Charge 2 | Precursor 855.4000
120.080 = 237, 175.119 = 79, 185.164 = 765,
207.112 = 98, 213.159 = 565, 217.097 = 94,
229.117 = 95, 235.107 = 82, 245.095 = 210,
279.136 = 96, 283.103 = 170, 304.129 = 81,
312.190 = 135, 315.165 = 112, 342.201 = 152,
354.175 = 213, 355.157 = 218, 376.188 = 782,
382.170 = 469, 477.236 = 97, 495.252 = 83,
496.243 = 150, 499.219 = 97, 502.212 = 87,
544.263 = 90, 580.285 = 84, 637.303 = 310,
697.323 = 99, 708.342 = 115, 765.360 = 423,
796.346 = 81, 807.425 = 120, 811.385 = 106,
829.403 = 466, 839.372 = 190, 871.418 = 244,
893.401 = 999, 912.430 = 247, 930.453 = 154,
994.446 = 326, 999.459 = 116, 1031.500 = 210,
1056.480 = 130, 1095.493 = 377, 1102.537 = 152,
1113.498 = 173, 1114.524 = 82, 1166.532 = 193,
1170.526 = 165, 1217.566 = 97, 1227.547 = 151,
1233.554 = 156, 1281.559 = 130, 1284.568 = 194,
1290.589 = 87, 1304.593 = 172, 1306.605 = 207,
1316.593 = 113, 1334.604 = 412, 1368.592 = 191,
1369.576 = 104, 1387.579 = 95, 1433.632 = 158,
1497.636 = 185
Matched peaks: {"279.136": "y2", "376.188": "y3", "477.236": "y4", "796.346": "y7", "893.401": "y8", "994.446": "y9", "1095.493": "y10", "1166.532": "y11", "1281.559": "y12", "1368.592": "y13", "1497.636": "y14", "213.159": "b2", "342.201": "b3", "544.263": "b5", "1233.554": "b12", "1334.604": "b13", "312.190": "y3-64", "829.403": "y8-64", "930.453": "y9-64", "1031.500": "y10-64", "1102.537": "y11-64", "1217.566": "y12-64", "1304.593": "y13-64", "1433.632": "y14-64", "1316.593": "b13-18", "185.164": "a2", "1306.605": "a13", "229.117": "internal VE", "245.095": "internal PM(+15.99)"}
Top hit: IVESDATTPPAETPM(+15.99)L with a sodium ion in place of a proton (+21.982 Da); the site is not settled
Assignment confidence: 0.90
Species: Vibrio cholerae

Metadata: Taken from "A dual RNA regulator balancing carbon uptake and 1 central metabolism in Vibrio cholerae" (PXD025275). The material is from Vibrio cholerae O1 biovar El Tor str. N16961. Sample details: material: cell lysate immunoprecipitate; genotype: wild type with empty vector control; treatment: anti-FLAG pull-down; medium: LB; time: mid-log phase. Protein digestion was performed with trypsin. Tandem mass spectra were obtained on Q Exactive Plus by means of HCD fragmentation.